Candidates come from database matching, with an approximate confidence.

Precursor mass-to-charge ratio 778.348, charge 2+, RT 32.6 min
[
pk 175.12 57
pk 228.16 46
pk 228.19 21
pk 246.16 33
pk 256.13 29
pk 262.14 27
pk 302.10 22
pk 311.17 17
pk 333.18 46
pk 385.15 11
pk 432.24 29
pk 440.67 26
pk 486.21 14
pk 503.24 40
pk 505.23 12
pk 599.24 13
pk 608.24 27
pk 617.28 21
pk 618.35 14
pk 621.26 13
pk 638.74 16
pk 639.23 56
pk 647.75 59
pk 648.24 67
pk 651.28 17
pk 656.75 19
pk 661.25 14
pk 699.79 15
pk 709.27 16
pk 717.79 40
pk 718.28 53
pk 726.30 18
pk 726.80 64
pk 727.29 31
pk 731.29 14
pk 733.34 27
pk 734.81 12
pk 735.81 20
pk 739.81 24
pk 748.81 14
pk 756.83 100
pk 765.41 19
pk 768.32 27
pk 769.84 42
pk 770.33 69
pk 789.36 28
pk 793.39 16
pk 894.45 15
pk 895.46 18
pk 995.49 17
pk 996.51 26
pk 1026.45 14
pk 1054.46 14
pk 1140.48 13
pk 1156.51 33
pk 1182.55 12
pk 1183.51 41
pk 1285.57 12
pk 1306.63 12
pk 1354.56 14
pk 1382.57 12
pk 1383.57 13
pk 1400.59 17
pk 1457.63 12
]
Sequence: VN[Deamidated]GEC[Carbamidomethyl]TEFSVVADK (likely, 80%); alternatively other (long shot, 20%)
Observed mass: 1554.681 Da
Peaks accounted for: 262.14 y2, 333.18 y3, 432.24 y4, 618.35 y6, 765.41 y7, 769.84 precursor-NH3²⁺, 894.45 y8, 995.49 y9

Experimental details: Taxonomy: Equus caballus. Sample details: material: spermatozoa (semen pellet). The peptides result from digestion with trypsin. Acquisition: HCD on Q Exactive HF.